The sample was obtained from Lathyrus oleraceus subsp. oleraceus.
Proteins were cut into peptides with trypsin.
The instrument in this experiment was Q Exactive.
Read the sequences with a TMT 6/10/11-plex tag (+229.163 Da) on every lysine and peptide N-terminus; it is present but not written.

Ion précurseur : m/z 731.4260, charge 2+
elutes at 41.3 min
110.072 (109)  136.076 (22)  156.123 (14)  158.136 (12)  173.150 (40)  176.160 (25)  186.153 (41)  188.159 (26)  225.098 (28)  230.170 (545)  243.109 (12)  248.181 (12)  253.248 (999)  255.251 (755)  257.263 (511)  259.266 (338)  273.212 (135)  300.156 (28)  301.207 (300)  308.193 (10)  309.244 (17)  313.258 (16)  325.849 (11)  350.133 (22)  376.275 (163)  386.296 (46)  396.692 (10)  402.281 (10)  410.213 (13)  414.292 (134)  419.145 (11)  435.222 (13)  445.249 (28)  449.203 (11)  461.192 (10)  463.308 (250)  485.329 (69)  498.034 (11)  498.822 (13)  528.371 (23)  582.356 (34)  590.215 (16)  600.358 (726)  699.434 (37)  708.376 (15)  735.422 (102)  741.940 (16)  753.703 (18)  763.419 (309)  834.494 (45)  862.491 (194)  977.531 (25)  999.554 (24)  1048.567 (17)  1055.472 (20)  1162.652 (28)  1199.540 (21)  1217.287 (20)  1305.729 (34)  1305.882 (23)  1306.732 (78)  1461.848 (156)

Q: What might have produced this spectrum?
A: ALADYVHSK (99%)

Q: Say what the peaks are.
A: 376.28 -> y1+, 463.31 -> y2+, 699.43 -> y4+, 977.53 -> y6+, 1048.57 -> y7+, 301.21 -> b1+, 414.29 -> b2+, 485.33 -> b3+, 600.36 -> b4+, 763.42 -> b5+, 862.49 -> b6+, 999.55 -> b7+, 582.36 -> y3-H2O+, 273.21 -> a1+, 386.30 -> a2+, 735.42 -> a5+, 834.49 -> a6+, 1461.85 -> prec+, 300.16 -> int LAD, 350.13 -> int ADY, 449.20 -> int ADYV, 110.07 -> imm H, 136.08 -> imm Y, 230.17 -> whole tag

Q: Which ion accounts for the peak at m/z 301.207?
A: The ion observed at m/z 301.207 is b1+. It represents the first residue (A), charge 1+.

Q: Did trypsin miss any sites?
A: No.

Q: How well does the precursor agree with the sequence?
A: Computed m/z 731.4269, giving -1.3 ppm error.